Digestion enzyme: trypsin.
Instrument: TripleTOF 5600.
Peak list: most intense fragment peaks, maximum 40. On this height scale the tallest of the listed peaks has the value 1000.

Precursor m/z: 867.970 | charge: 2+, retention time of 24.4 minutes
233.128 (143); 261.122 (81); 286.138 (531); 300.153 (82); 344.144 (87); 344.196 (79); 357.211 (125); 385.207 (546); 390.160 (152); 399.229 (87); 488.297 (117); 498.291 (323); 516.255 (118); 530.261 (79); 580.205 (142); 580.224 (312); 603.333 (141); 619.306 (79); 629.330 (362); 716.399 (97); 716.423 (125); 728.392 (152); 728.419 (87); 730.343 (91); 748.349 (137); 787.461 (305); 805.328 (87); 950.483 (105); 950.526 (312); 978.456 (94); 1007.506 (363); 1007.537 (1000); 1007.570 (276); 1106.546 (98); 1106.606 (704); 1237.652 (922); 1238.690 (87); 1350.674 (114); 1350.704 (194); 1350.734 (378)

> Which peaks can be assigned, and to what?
{"y5": 603.333, "y6": 716.423, "y7": 787.461, "y8": 950.526, "y9": 1007.537, "y10": 1106.606, "y11": 1237.652, "y12": 1350.734, "b3": 286.138, "b4": 385.207, "b5": 498.291, "b6": 629.330, "b7": 728.392, "y13-H2O^2": 716.399, "a4": 357.211, "int(ALD)": 300.153, "int(LDD)": 344.144}

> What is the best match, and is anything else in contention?
ADVVIMVGYALDDLIK
Posterior probability: 0.99
Competing matches: none found

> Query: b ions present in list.
b3, b4, b5, b6 and b7.